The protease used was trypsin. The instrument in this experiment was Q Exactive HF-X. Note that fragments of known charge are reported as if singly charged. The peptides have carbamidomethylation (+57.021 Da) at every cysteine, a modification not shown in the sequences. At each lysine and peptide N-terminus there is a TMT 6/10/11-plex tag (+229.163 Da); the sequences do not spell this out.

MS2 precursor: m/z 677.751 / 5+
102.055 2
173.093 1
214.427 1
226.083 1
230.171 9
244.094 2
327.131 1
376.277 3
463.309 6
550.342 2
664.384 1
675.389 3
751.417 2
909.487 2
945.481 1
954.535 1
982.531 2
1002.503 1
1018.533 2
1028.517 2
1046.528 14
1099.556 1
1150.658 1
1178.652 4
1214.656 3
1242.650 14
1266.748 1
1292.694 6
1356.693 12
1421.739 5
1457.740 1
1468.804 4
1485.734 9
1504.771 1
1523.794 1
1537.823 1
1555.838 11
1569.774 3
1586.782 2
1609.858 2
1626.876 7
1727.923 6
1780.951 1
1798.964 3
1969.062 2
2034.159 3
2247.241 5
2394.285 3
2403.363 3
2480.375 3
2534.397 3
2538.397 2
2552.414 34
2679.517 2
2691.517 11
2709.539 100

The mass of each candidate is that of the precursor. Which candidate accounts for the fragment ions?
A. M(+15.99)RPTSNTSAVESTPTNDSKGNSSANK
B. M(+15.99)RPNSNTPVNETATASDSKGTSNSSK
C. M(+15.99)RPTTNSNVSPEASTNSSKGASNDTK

(B)

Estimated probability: 99%
What each peak is:
  102.055 imm(E)
  230.171 tag ion
  376.277 y1
  463.309 y2
  550.342 y3
  664.384 y4
  751.417 y5
  909.487 y7
  945.481 b6
  982.531 b7-CH4SO
  1018.533 a7
  1028.517 b7-H2O
  1046.528 b7
  1178.652 b9-CH4SO
  1214.656 a9
  1242.650 b9
  1266.748 y8
  1292.694 b10-CH4SO
  1356.693 b10
  1421.739 b11-CH4SO
  1457.740 a11
  1468.804 y10
  1485.734 b11
  1504.771 y25²⁺
  1537.823 y11-H2O
  1555.838 y11
  1586.782 b12
  1609.858 y12-NH3
  1626.876 y12
  1727.923 y13
  1780.951 y14-H2O
  1798.964 y14